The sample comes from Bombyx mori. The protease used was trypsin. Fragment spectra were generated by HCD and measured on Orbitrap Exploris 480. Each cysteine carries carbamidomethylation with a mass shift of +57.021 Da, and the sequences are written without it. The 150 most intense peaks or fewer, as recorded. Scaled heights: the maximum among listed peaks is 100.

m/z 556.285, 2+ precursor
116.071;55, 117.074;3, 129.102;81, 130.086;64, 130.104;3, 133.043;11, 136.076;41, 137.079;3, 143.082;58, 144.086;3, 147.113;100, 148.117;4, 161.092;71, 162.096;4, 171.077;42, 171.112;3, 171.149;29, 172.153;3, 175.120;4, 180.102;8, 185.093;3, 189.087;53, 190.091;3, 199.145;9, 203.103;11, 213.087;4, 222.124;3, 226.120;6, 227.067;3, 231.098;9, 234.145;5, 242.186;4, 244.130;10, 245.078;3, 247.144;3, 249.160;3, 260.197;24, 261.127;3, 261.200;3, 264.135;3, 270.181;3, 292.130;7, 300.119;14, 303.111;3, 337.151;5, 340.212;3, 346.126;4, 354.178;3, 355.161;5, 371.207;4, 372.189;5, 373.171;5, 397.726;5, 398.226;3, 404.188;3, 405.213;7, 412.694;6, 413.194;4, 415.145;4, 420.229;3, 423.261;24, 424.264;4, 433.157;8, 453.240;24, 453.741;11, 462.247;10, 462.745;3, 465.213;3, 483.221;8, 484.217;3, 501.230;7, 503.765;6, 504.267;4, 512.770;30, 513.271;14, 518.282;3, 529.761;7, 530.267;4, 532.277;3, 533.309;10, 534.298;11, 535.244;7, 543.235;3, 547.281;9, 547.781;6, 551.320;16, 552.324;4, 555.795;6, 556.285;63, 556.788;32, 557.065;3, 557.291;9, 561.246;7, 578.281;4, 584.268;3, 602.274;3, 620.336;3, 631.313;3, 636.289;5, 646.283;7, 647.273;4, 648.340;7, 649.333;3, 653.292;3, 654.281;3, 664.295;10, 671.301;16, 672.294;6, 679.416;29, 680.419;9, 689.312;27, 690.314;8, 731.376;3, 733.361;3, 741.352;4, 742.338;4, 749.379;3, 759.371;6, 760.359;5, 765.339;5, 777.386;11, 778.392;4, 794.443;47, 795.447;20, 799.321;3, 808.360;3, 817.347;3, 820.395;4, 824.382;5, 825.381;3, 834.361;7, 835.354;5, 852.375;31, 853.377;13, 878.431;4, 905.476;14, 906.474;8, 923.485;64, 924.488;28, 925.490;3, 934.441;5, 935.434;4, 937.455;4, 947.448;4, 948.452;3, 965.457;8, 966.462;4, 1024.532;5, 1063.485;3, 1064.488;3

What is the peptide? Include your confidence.
  STEDKQYLK | high, 99%

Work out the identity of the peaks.
y1-18: 129.102
y1-17: 130.086
y1-18+i: 130.104
Y immonium: 136.076
Y immonium+i: 137.079
y1: 147.113
y1+i: 148.117
a2: 161.092
a2+i: 162.096
b2-18: 171.077
b2: 189.087
b2+i: 190.091
int TE-28: 203.103
int TE-18: 213.087
int ED-18: 227.067
int TE: 231.098
y2-18: 242.186
int DK: 244.130
int ED: 245.078
y2: 260.197
y2+i: 261.200
int QY-28: 264.135
int QY: 292.130
b3-18: 300.119
y5(2+): 340.212
int TED: 346.126
int EDK-18: 355.161
int DKQ: 372.189
int EDK: 373.171
y6(2+): 397.726
y6(2+)+i: 398.226
int QYL: 405.213
b4-18: 415.145
y3: 423.261
y3+i: 424.264
b4: 433.157
y7-18(2+): 453.240
y7-18(2+)+i: 453.741
y7(2+): 462.247
y7(2+)+i: 462.745
int EDKQ: 501.230
y8-18(2+): 503.765
y8-18(2+)+i: 504.267
y8(2+): 512.770
y8(2+)+i: 513.271
y4-18: 533.309
y4-17: 534.298
prec-18(2+): 547.281
prec-18(2+)+i: 547.781
y4: 551.320
y4+i: 552.324
prec(2+): 556.285
prec(2+)+i: 556.788
prec(2+)+2i: 557.291
b6-18: 671.301
y5: 679.416
y5+i: 680.419
b6: 689.312
b6+i: 690.314
y6: 794.443
y6+i: 795.447
a7: 824.382
a7+i: 825.381
b7-18: 834.361
b7-17: 835.354
b7: 852.375
b7+i: 853.377
y7-18: 905.476
y7-18+i: 906.474
y7: 923.485
y7+i: 924.488
y7+2i: 925.490
b8-18: 947.448
b8-18+i: 948.452
b8: 965.457
b8+i: 966.462
y8: 1024.532

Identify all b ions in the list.
b2, b4, b6, b7 and b8.

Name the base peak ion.
The identity of the m/z 147.113 peak is y1: the last residue (K), charge 1+.

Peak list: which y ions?
y1, y2, y3, y4, y5, y6, y7 and y8.